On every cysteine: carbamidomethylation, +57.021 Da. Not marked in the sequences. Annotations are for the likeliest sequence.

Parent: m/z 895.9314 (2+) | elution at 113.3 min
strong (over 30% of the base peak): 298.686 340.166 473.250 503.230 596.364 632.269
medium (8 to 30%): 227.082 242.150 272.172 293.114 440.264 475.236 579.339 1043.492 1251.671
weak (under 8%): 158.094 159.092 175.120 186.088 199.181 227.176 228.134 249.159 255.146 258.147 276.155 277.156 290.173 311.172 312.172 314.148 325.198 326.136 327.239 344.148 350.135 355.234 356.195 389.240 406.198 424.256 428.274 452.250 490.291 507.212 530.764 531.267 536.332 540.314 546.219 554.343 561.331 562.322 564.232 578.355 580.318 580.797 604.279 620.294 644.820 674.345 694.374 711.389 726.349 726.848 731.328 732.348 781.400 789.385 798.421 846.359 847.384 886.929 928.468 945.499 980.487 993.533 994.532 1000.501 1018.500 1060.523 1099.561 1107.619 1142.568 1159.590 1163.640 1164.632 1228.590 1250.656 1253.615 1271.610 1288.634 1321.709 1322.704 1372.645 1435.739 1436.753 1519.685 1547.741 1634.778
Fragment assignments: nothing assigned
Putative IDs: unknown

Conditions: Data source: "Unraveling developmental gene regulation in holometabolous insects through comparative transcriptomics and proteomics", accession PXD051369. Source species: Bombyx mori. Sample details: material: whole animal; time: pupa, day 3 post-pupation; stage: pupa. Protein cleavage by trypsin. Fragmentation: HCD; instrument: Orbitrap Exploris 480.